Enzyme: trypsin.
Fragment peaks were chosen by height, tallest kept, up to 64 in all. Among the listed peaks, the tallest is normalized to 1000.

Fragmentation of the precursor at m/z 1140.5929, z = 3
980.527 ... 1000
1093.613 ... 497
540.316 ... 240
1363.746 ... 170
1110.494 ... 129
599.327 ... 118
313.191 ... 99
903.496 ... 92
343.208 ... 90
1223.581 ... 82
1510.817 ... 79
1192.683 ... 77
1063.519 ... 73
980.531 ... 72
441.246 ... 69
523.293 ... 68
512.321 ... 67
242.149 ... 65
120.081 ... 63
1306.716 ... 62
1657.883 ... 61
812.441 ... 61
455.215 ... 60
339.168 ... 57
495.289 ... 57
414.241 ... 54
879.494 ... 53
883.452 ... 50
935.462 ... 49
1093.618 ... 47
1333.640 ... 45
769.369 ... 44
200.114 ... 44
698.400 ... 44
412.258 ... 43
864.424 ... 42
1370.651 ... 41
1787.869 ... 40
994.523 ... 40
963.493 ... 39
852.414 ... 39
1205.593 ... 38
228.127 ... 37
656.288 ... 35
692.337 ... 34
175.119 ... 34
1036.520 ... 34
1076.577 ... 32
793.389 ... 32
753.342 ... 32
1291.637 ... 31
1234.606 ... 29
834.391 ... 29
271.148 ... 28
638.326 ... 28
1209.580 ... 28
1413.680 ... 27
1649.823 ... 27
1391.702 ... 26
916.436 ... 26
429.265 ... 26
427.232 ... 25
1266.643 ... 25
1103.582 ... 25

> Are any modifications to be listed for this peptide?
Modifications to report: none.

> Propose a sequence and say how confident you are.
{"GALAQVPELDPNSVEEIFFGNVLPANVGQAPAR": "secure"}

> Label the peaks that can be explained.
F immonium 120.081
y1 175.119
b3 242.149
b4 313.191
y3 343.208
LAQV internal 412.258
y4 414.241
b5 441.246
PELD internal 455.215
a6 512.321
b6-NH3 523.293
b6 540.316
y6 599.327
PNSVEE internal 656.288
y7 698.400
y8 812.441
b9 879.494
y10-NH3 963.493
y10 980.527
b10 994.523
y11-NH3 1076.577
y11 1093.613
y12 1192.683
y13 1306.716
y14 1363.746
y15 1510.817
y16 1657.883